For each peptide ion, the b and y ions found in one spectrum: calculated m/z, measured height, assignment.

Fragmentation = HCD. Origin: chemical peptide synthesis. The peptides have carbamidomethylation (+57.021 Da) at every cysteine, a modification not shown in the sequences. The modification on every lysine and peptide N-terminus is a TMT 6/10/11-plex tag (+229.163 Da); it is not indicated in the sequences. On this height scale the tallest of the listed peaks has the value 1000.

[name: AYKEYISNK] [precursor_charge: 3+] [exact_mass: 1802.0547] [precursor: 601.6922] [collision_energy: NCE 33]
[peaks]
[376.276, 1000] (y1); [577.351, 921] (y3); [557.321, 737] (b5 2+); [475.789, 684] (b4 2+)
[613.863, 553] (b6 2+); [301.207, 395] (b1); [690.435, 368] (y4); [751.935, 263] (y8 2+)
[490.319, 237] (y2); [853.498, 237] (y5); [657.379, 184] (b7 2+); [411.268, 158] (b3 2+)
[670.403, 132] (y7 2+); [464.271, 105] (b2)
//

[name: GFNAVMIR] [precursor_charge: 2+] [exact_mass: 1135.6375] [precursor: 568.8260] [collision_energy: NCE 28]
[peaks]
[175.119, 1000] (y1); [849.449, 740] (b6); [718.409, 660] (b5); [619.340, 370] (b4)
[962.533, 350] (b7); [850.460, 310] (y7); [548.303, 150] (b3); [703.392, 120] (y6)
[287.192, 110] (b1); [434.260, 60] (b2); [288.203, 50] (y2); [419.243, 50] (y3)
[589.349, 50] (y5)
//

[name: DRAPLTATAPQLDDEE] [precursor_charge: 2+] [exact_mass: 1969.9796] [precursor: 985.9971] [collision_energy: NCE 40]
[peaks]
[528.306, 1000] (b8 2+); [563.825, 720] (b9 2+); [501.298, 520] (b2); [345.197, 350] (b1)
[1055.605, 280] (b8); [1126.642, 230] (b9); [572.335, 190] (b3); [676.380, 170] (b11 2+)
[148.060, 140] (y1); [612.351, 140] (b10 2+); [954.557, 110] (b7); [782.472, 90] (b5)
[845.352, 90] (y7); [883.520, 70] (b6); [277.103, 50] (y2); [392.130, 40] (y3)
[790.436, 40] (b13 2+); [847.949, 40] (b14 2+); [620.241, 30] (y5); [669.388, 30] (b4)
[507.157, 20] (y4); [732.922, 20] (b12 2+); [1351.753, 20] (b11); [1223.695, 10] (b10)
//

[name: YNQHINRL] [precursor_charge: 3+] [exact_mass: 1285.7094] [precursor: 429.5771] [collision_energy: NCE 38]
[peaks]
[402.246, 1000] (y3); [515.330, 800] (y4); [507.276, 620] (b2); [635.335, 540] (b3)
[393.234, 470] (b1); [652.389, 210] (y5); [386.701, 90] (b4 2+); [326.698, 80] (y5 2+)
[288.203, 50] (y2); [772.394, 50] (b4); [132.102, 20] (y1); [780.448, 20] (y6)
[894.490, 20] (y7)
//

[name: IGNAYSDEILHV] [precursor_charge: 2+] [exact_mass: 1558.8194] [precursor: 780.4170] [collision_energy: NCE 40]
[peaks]
[255.145, 1000] (y2); [1079.521, 980] (b8); [950.478, 870] (b7); [585.356, 620] (b4)
[748.419, 340] (b5); [514.319, 260] (b3); [1192.605, 240] (b9); [343.254, 200] (b1)
[835.451, 140] (b6); [400.276, 100] (b2); [368.229, 90] (y3); [1305.689, 70] (b10)
//

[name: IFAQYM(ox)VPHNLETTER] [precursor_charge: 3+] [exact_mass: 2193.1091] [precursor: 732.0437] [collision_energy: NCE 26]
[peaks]
[548.773, 1000] (y9 2+); [1096.538, 980] (y9); [689.418, 470] (b4); [1098.586, 450] (b7)
[999.517, 380] (b6); [862.427, 300] (y7); [852.482, 290] (b5); [748.384, 170] (y6)
[175.119, 150] (y1); [343.254, 140] (b1); [723.874, 120] (b10 2+); [506.257, 100] (y4)
[561.360, 100] (b3); [598.307, 100] (y10 2+); [666.852, 80] (b9 2+); [635.299, 70] (y5)
[844.937, 70] (b12 2+); [1010.506, 60] (b15 2+); [1195.607, 60] (y10); [490.323, 50] (b2)
[780.416, 40] (b11 2+); [405.209, 30] (y3); [671.825, 30] (y11 2+); [753.356, 30] (y12 2+)
[895.461, 20] (b13 2+)
//

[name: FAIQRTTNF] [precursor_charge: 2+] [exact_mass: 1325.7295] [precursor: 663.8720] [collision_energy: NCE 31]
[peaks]
[950.505, 1000] (y8); [581.333, 950] (b8 2+); [561.360, 750] (b3); [689.418, 550] (b4)
[377.239, 500] (b1); [448.276, 500] (b2); [423.263, 350] (b5 2+); [879.468, 350] (y7)
[524.311, 200] (b7 2+); [766.384, 200] (y6); [280.129, 150] (y2); [473.787, 150] (b6 2+)
[638.326, 150] (y5)
//

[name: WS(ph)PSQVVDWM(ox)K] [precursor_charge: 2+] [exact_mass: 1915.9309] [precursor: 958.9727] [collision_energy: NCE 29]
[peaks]
[709.390, 1000] (y3); [583.248, 830] (b2); [416.250, 810] (b1); [1334.698, 810] (y9)
[376.276, 760] (y1); [1208.555, 530] (b8); [824.417, 270] (y4); [923.486, 260] (y5)
[523.311, 230] (y2); [1093.528, 170] (b7); [1022.554, 160] (y6); [994.460, 140] (b6)
[1150.613, 70] (y7); [895.391, 60] (b5); [767.333, 40] (b4)
//

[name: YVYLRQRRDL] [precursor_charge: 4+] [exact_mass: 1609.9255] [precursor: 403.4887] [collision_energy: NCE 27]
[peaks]
[393.234, 1000] (b1); [492.302, 673] (b2); [455.609, 473] (b8 3+); [493.951, 146] (b9 3+)
[655.365, 109] (b3); [132.102, 73] (y1); [344.198, 55] (y5 2+); [478.791, 55] (y7 2+)
[560.323, 55] (y8 2+); [280.169, 36] (y4 2+); [319.530, 36] (y7 3+); [373.884, 36] (y8 3+)
[406.907, 36] (y9 3+); [462.779, 36] (b5 2+); [609.857, 36] (y9 2+); [604.859, 18] (b7 2+)
//

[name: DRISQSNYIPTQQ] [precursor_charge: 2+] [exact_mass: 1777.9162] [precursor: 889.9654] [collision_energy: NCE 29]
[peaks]
[473.235, 1000] (y4); [597.309, 620] (b8 2+); [653.851, 350] (b9 2+); [1306.695, 340] (b9)
[515.778, 320] (b7 2+); [275.135, 260] (y2); [1193.611, 170] (b8); [147.076, 130] (y1)
[376.183, 130] (y3); [1030.548, 70] (b7); [345.197, 60] (b1); [586.320, 50] (y5)
[501.298, 40] (b2); [702.378, 40] (b10 2+); [752.901, 40] (b11 2+); [816.931, 40] (b12 2+)
[458.756, 20] (b6 2+); [829.473, 20] (b5); [1504.796, 20] (b11); [614.382, 10] (b3)
[701.414, 10] (b4); [916.505, 10] (b6)
//